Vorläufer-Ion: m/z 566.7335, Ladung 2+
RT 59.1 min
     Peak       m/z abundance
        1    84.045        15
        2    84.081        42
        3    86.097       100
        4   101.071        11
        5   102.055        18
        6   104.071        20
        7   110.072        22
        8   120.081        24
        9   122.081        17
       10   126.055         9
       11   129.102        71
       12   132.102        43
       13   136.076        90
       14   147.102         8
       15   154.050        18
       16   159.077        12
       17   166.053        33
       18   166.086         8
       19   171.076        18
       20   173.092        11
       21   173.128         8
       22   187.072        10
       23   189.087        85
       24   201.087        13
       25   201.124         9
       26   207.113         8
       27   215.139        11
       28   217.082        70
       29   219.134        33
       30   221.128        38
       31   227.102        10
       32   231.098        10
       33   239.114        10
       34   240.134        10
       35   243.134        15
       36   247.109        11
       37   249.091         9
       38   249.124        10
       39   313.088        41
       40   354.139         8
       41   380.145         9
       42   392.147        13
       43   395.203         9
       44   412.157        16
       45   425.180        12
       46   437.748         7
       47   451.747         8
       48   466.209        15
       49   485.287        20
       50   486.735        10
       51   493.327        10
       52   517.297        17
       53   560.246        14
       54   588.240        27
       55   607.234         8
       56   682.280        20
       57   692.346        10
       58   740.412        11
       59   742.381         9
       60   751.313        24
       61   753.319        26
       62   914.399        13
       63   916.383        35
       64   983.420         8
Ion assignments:
- imm Y, 136.076
- a2, 189.087
- b2, 217.082
- y7, 916.383
- y6, 753.319
- imm F, 120.081
- imm H, 110.072
- y5, 682.280
- imm E, 102.055
- y3, 466.209
- imm E-H2O, 84.045
- int(ADTH), 425.180
- b3, 380.145
- y1, 166.086
- int(DTH), 354.139
Suggested sequence: SEYADTHYF 0.99
Modified residues: none
Molecular formula: C52H65N11O18
Error: +1.4 ppm
Explained intensity: 34%
Bonds covered: 5 of 8
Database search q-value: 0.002
Source protein: Cytokine-dependent hematopoietic cell linker (CLNK, Q7Z7G1)
Position in protein: 94-102
Organism: Homo sapiens
Neutral mass: 1131.452 Da

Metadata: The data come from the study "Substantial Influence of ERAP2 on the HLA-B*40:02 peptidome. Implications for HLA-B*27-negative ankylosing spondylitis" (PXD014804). Sample species: Homo sapiens. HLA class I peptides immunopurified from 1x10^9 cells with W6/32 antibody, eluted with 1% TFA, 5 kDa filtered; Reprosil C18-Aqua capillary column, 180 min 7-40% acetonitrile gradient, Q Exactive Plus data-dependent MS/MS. The sample: strain: HMy2.C1R transfected with HLA-B*40:02; material: B lymphoblastoid cells; extract: HLA class I-bound peptides (W6/32 immunoaffinity, acid elution). Digestion enzyme: none used. Fragmentation: HCD.